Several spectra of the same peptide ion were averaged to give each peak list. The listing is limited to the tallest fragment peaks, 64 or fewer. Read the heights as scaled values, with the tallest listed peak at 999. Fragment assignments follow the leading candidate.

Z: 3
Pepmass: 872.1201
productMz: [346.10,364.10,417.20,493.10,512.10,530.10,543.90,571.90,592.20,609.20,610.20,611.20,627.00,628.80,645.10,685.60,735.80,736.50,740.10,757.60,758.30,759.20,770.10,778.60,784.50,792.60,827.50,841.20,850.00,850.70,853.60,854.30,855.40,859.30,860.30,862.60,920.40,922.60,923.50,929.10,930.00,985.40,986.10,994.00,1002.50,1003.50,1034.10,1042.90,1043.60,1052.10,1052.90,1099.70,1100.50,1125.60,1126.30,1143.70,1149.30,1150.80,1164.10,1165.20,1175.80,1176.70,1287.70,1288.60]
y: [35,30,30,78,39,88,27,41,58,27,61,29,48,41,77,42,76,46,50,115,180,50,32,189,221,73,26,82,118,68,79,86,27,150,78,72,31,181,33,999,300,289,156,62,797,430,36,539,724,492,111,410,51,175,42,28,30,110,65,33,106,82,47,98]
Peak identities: y7 757.60, y11++ 571.90, y12++ 628.80, y13++ 685.60, y14++ 735.80, y15++ 792.60, y16++ 850.00, y18++ 929.10, y19++ 985.40, y20++ 1042.90, y21++ 1099.70, y22++ 1164.10, b4 417.20, b5 530.10, b6 645.10, b7 758.30, b8 859.30, b5-H2O 512.10, y16-H2O++ or b8-H2O 841.20, y11-NH3 or b22-H2O++ 1125.60, b7 isotope 759.20, b8 isotope 860.30
First choice: DGDELDITGDLTLNGVTKPVTLEAK
Conf.: 99%
PTMs: none
Calculated mass: 2613.3385 Da
Backbone bonds with an ion: 13 of 24
Protein's organism: Escherichia coli

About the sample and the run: Source species: Escherichia coli. Dissociation method: CID. MS2 resolution: low (0.5 m/z tolerance).